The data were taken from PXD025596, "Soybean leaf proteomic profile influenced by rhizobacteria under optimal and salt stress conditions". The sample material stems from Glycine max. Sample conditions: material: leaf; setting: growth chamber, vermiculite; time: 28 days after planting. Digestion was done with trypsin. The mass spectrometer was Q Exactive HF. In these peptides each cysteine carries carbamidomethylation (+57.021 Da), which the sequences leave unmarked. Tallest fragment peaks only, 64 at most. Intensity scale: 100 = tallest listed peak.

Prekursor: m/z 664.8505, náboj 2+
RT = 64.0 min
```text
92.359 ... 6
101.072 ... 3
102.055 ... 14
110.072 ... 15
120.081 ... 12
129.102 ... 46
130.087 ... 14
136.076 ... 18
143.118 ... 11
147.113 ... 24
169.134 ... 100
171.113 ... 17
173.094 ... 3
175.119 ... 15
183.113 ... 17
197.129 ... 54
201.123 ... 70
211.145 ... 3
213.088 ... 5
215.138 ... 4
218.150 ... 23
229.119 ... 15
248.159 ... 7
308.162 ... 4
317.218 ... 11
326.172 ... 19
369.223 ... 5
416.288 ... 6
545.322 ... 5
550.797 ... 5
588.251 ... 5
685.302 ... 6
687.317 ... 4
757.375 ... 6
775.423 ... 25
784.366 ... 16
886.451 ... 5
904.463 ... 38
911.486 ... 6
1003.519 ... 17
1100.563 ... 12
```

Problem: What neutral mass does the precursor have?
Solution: The calculation (m/z − 1.00728) × 2 returns 1327.686 Da.

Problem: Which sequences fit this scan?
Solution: EVPVETEEVVAK - 99%

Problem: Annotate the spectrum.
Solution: 102.055 a1; 129.102 y1-H2O; 130.087 y1-NH3; 143.118 VA-CO internal; 147.113 y1; 169.134 VP-CO internal; 171.113 VA internal; 197.129 VP internal; 201.123 a2; 218.150 y2; 229.119 b2; 308.162 b3-H2O; 317.218 y3; 326.172 b3; 416.288 y4; 550.797 y10++; 685.302 PVETEE internal; 775.423 y7; 784.366 b7; 886.451 y8-H2O; 904.463 y8